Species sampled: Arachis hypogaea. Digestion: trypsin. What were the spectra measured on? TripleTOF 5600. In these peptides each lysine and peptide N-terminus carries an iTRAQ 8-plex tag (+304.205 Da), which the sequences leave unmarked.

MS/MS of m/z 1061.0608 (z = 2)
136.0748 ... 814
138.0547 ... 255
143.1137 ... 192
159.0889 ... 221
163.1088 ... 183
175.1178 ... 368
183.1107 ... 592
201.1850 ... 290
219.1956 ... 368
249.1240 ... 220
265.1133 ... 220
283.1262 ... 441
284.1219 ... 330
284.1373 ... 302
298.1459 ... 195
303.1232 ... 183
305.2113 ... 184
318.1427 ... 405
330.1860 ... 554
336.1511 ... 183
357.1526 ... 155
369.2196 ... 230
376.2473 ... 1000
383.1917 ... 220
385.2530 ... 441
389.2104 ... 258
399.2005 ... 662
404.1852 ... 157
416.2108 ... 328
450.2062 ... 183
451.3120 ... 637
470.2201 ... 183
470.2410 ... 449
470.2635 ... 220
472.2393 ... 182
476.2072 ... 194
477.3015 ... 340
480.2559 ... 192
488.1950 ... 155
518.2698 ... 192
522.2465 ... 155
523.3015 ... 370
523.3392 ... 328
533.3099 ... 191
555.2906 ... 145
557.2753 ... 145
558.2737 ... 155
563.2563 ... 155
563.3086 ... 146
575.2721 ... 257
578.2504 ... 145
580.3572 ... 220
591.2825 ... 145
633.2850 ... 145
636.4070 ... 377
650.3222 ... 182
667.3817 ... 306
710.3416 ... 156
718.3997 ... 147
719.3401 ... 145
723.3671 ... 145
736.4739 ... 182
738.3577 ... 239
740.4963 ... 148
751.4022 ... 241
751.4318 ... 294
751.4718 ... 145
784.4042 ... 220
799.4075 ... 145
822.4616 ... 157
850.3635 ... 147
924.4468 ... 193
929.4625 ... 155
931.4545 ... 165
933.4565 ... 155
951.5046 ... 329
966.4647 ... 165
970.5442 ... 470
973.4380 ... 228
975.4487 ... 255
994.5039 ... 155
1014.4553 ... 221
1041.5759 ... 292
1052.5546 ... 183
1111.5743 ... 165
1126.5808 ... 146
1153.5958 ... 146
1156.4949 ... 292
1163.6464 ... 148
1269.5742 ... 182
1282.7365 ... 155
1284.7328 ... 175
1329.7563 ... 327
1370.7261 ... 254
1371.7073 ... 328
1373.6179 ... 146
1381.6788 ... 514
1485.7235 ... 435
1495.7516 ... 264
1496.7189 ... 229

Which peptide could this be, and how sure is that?
AFIDAEEATELLEPLR (prob. 99%)

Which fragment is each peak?
b1 (376.2473), b10 (1381.6788), y8 (970.5442), y3 (385.2530), y13 (1485.7235), b3 (636.4070), y1 (175.1178), b6 (951.5046), b4 (751.4318), y9 (1041.5759), y12 (1370.7261), whole tag (305.2113), precursor-NH3(2+) (1052.5546), b5 (822.4616), y10-NH3 (1153.5958)

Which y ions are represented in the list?
y1, y3, y8, y9, y12 and y13.